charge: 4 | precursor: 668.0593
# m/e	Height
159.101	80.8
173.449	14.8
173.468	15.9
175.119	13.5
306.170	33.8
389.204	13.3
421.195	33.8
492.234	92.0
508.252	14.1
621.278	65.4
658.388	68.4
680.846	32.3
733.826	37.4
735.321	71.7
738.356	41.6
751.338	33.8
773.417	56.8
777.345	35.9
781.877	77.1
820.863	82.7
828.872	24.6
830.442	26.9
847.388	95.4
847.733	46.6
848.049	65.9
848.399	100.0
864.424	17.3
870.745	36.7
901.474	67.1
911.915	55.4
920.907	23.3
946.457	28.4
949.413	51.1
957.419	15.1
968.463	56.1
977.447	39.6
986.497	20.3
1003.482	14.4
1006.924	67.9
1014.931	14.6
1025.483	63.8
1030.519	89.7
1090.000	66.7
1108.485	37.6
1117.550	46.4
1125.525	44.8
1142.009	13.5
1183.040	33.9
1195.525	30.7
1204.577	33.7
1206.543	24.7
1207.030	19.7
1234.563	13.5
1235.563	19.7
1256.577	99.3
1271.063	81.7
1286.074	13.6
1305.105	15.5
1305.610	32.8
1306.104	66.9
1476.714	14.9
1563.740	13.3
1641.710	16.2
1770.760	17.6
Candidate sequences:
1) LEELRDGAESSRDSMEINEADFR	99%
Modified residues: none; Formula: C108H173N33O44S; Precursor mass error: +1.7 ppm; Matched intensity: 76%; Bond coverage: 19 of 22; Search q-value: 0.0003; Protein match: Brefeldin A-inhibited guanine nucleotide-exchange protein 3 (Arfgef3, Q3UGY8); Organism: Mus musculus; Precursor neutral mass: 2668.208 Da
Assigned peaks: 159.10 [z1+], 175.12 [y1+], 306.17 [z2+], 389.20 [c3+], 421.20 [z3+], 492.23 [z4+], 508.25 [y4+], 621.28 [z5+], 658.39 [c5+], 680.85 [c12++], 733.83 [z12++], 735.32 [z6+], 738.36 [c13++], 751.34 [y6+], 773.42 [c6+], 777.35 [z13++], 781.88 [c14++], 820.86 [z14++], 830.44 [c7+], 847.39 [c15++], 848.40 [z7+], 864.42 [y7+], 901.47 [c8+], 911.92 [c16++], 920.91 [z16++], 949.41 [z17++], 968.46 [c17++], 977.45 [z8+], 1006.92 [z18++], 1025.48 [c18++], 1030.52 [c9+], 1090.00 [c19++], 1108.49 [z9+], 1117.55 [c10+], 1125.53 [c20++], 1183.04 [c21++], 1195.53 [z10+], 1204.58 [c11+], 1256.58 [c22++], 1770.76 [z15+H+]

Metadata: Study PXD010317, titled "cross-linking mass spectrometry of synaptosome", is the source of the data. Sample origin: Mus musculus. Synaptosomes/microsomes isolated by sucrose-gradient centrifugation, cross-linked with 1 mM DSSO, reduced, alkylated, Lys-C/trypsin digested, SCX fractionated; C18 reversed-phase LC on Orbitrap with CID-MS2-MS3-ETD-MS2 acquisition. Enzyme: trypsin. Fragment spectra were generated by ETD and measured on LTQ Orbitrap Elite.